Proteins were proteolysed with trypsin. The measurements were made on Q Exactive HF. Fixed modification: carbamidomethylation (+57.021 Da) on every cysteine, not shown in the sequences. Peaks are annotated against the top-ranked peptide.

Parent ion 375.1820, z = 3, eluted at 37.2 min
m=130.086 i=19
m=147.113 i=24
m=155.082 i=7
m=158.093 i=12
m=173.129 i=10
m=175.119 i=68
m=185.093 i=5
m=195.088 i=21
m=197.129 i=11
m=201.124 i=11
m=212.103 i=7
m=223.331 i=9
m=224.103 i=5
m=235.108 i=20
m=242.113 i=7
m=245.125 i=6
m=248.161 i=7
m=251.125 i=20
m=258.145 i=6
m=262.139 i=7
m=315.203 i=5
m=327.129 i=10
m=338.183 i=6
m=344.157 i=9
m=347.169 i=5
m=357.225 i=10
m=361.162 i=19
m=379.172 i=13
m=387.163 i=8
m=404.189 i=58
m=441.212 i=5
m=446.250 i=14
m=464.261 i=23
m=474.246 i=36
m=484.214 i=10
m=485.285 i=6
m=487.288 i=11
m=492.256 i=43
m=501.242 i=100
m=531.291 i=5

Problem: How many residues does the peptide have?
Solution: A total of 11 residues.

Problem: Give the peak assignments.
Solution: 155.082 int(GP); 158.093 y1-NH3; 173.129 int(SL-CO); 175.119 y1; 185.093 int(PS); 195.088 b2; 201.124 int(SL); 212.103 int(PGG); 224.103 int(GPS-H2O); 242.113 int(GPS); 251.125 y5 2+; 327.129 int(PGGD); 347.169 y3; 361.162 b4-H2O; 379.172 b4; 387.163 y4-NH3; 404.189 y4; 464.261 a5; 474.246 b5-H2O; 484.214 y5-NH3; 492.256 b5; 501.242 y5

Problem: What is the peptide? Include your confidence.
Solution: HGPSLMPGGDR, almost certain, 99%

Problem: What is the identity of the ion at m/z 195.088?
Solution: m/z 195.088 corresponds to b2, i.e. the first 2 residues (HG), charge 1+.